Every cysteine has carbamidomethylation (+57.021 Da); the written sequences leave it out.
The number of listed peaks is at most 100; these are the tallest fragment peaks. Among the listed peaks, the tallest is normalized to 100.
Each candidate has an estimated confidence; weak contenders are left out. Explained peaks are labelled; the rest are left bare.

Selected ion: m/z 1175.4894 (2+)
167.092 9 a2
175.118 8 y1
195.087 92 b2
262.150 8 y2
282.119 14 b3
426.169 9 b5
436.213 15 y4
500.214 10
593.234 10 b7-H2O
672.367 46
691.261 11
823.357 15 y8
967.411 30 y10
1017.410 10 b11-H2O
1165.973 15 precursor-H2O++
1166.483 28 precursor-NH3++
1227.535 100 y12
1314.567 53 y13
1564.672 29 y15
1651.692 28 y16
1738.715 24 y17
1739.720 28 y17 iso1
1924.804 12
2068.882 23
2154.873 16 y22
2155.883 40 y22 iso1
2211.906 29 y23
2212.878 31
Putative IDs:
1) HGSGSGQSSSYSPYGSGSGWSSSR picked at isotope +1 90%
Chemical formula: C96H137N31O39; Source protein: Hornerin (HRNR, Q86YZ3); Protein's organism: Homo sapiens

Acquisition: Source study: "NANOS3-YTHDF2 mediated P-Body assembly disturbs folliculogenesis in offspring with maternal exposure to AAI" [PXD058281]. Organism of origin: Mus musculus. Proteolysis was carried out with trypsin. How were the spectra acquired? On Q Exactive HF, using HCD.